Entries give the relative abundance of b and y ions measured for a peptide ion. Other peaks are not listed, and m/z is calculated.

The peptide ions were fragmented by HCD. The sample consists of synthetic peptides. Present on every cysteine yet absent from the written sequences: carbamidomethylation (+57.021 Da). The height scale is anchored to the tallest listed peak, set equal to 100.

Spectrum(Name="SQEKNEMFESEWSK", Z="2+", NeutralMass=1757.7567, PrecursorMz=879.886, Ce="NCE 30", peakList=[(147.113, 35, "y1"), (216.098, 100, "b2"), (234.145, 84, "y2"), (345.140, 43, "b3"), (420.224, 69, "y3"), (549.267, 22, "y4"), (587.278, 27, "b5"), (636.299, 55, "y5"), (707.819, 40, "y11²⁺"), (716.321, 32, "b6"), (765.341, 37, "y6"), (772.340, 28, "y12²⁺"), (847.361, 23, "b7"), (912.410, 61, "y7"), (994.430, 14, "b8"), (1043.450, 64, "y8"), (1123.472, 14, "b9"), (1172.493, 43, "y9"), (1286.536, 81, "y10"), (1339.547, 17, "b11"), (1414.631, 31, "y11"), (1525.626, 14, "b12"), (1543.673, 32, "y12")])

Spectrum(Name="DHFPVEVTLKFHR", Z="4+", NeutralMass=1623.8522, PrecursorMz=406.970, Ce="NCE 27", peakList=[(175.119, 36, "y1"), (253.093, 25, "b2"), (294.174, 19, "y4²⁺"), (300.852, 5, "y7³⁺"), (312.178, 7, "y2"), (350.716, 22, "y5²⁺"), (400.162, 100, "b3"), (401.240, 91, "y6²⁺"), (450.774, 68, "y7²⁺"), (458.263, 8, "y11³⁺"), (459.246, 48, "y3"), (497.214, 44, "b4"), (515.296, 78, "y8²⁺"), (564.830, 4, "y9²⁺"), (587.341, 52, "y4"), (596.283, 37, "b5"), (700.425, 21, "y5"), (725.325, 18, "b6"), (801.473, 19, "y6")])

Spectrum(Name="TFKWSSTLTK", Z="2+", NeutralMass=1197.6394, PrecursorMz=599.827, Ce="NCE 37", peakList=[(147.113, 39, "y1"), (248.160, 63, "y2"), (249.123, 11, "b2"), (361.245, 15, "y3"), (462.292, 10, "y4"), (475.769, 14, "y8²⁺"), (549.324, 20, "y5"), (563.298, 11, "b4"), (636.356, 64, "y6"), (822.436, 100, "y7"), (950.531, 36, "y8")])

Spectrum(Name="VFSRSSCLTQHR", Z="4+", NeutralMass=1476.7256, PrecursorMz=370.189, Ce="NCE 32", peakList=[(156.593, 9, "y2²⁺"), (175.119, 58, "y1"), (220.622, 2, "y3²⁺"), (271.146, 8, "y4²⁺"), (312.178, 46, "y2"), (411.204, 3, "y10³⁺"), (440.236, 52, "y3"), (460.226, 7, "y11³⁺"), (541.284, 100, "y4"), (616.302, 28, "y10²⁺"), (654.368, 20, "y5"), (664.341, 2, "b6")])

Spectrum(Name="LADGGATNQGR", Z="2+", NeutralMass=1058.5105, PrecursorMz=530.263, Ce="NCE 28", peakList=[(175.119, 27, "y1"), (185.128, 74, "b2"), (438.202, 19, "y9²⁺"), (473.720, 18, "y10²⁺"), (575.290, 5, "y5"), (703.348, 5, "y7"), (760.370, 6, "y8"), (875.397, 100, "y9"), (946.434, 49, "y10")])

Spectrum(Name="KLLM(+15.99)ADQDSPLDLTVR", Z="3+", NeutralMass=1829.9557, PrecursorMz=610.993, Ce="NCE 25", peakList=[(175.119, 2, "y1"), (242.186, 2, "b2"), (274.187, 3, "y2"), (344.689, 2, "b6²⁺"), (355.270, 5, "b3"), (375.235, 11, "y3"), (407.245, 100, "y7²⁺"), (408.718, 4, "b7²⁺"), (450.761, 18, "y8²⁺"), (466.231, 16, "b8²⁺"), (488.319, 15, "y4"), (502.306, 6, "b4"), (509.747, 30, "b9²⁺"), (558.274, 9, "b10²⁺"), (572.304, 1, "y10²⁺"), (573.343, 4, "b5"), (603.346, 42, "y5"), (614.816, 2, "b11²⁺"), (672.329, 5, "b12²⁺"), (688.370, 9, "b6"), (716.430, 18, "y6"), (728.871, 1, "b13²⁺"), (779.395, 1, "b14²⁺"), (813.483, 69, "y7"), (816.428, 5, "b7"), (900.515, 8, "y8"), (931.455, 16, "b8"), (1015.542, 4, "y9"), (1018.487, 33, "b9")])

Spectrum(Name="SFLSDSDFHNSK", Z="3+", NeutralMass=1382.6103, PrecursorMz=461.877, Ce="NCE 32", peakList=[(147.113, 13, "y1"), (234.145, 18, "y2"), (235.108, 89, "b2"), (243.127, 4, "y4²⁺"), (316.661, 13, "y5²⁺"), (348.188, 54, "y3"), (348.192, 54, "b3"), (374.175, 9, "y6²⁺"), (417.691, 50, "y7²⁺"), (435.224, 1, "b4"), (475.204, 35, "y8²⁺"), (485.247, 52, "y4"), (518.720, 100, "y9²⁺"), (518.722, 100, "b9²⁺"), (575.262, 30, "y10²⁺"), (619.260, 2, "b11²⁺"), (632.315, 51, "y5"), (747.342, 26, "y6"), (834.374, 53, "y7"), (949.401, 45, "y8"), (1036.433, 52, "y9"), (1036.437, 52, "b9"), (1149.517, 1, "y10")])